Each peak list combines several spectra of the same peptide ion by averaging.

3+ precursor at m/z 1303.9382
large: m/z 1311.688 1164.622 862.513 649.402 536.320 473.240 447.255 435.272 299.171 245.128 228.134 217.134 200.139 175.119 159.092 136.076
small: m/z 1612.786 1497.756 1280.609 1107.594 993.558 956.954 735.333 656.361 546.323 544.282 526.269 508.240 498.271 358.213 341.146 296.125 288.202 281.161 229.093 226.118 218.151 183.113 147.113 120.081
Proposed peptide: QVAPFLDFDC[Carbamidomethyl]GENSAIAANNYDWFGNMNVLTFLR
Match confidence: 90%
Formula: C176H253N45O53S2; Calculated monoisotopic mass: 3908.7927 Da; Share of listed intensity explained: 82%; Protein: Tyrosine--tRNA ligase (tyrS, P0AGJ9); Location: 107-140; Species: Escherichia coli; Order taken from the database: Q1-V2, P4-Y21, N28-V29
Labelled peaks: Imm-F at 120.081 | Imm-Y at 136.076 | Imm-W at 159.092 | y1 at 175.119 | a2 at 200.139 | internal-PF-CO at 217.134 | b2 at 228.134 | internal-NN at 229.093 | internal-PF at 245.128 | b3-H2O at 281.161 | y2 at 288.202 | b3 at 299.171 | internal-PFL at 358.213 | y3 at 435.272 | internal-PFLD at 473.240 | b5-NH3 at 526.269 | y4 at 536.320 | y5 at 649.402 | internal-PFLDFD at 735.333 | y7 at 862.513 | y8 at 993.558 | y9 at 1107.594 | y10 at 1164.622 | y11 at 1311.688 | y12 at 1497.756 | y13 at 1612.786

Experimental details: The specimen is from Escherichia coli. These are HCD spectra.